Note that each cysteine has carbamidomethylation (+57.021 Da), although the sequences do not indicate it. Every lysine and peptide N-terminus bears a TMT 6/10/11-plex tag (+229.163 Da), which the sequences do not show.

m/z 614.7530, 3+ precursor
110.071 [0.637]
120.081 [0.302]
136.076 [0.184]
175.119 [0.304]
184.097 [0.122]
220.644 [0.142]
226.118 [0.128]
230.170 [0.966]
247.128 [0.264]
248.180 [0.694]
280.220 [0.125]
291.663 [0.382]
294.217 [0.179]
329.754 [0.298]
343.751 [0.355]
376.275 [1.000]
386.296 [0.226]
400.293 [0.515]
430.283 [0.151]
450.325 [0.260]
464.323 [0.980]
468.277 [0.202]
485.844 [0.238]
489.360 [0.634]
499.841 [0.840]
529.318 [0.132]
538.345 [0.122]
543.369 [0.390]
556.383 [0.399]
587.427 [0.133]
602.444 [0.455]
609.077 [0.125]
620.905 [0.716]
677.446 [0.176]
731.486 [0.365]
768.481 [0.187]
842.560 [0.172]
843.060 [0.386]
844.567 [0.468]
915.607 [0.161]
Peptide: KVLQALELLK (near certain, 99%)
Mods: only the fixed ones
Elemental formula: C78[13C]12H159N16[15N]3O20
Precursor error: +2.7 ppm
Explained intensity: 58%
Protein's organism: Oreochromis niloticus
Observed mass: 1841.237 Da
Explained peaks:
230.17	intact tag
294.22	b1++
343.75	b2++
376.28	y1
400.29	b3++
464.32	b4++
489.36	y2
499.84	b5++
556.38	b6++
587.43	b1
602.44	y3
609.08	prec-NH3+++
620.91	b7++
677.45	b8++
731.49	y4
844.57	y5
915.61	y6

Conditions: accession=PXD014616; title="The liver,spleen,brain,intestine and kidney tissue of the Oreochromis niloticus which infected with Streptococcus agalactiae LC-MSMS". Species: Oreochromis niloticus niloticus. The sample: fraction: 10. The digesting enzyme was trypsin. Instrument: Q Exactive; fragmentation: HCD.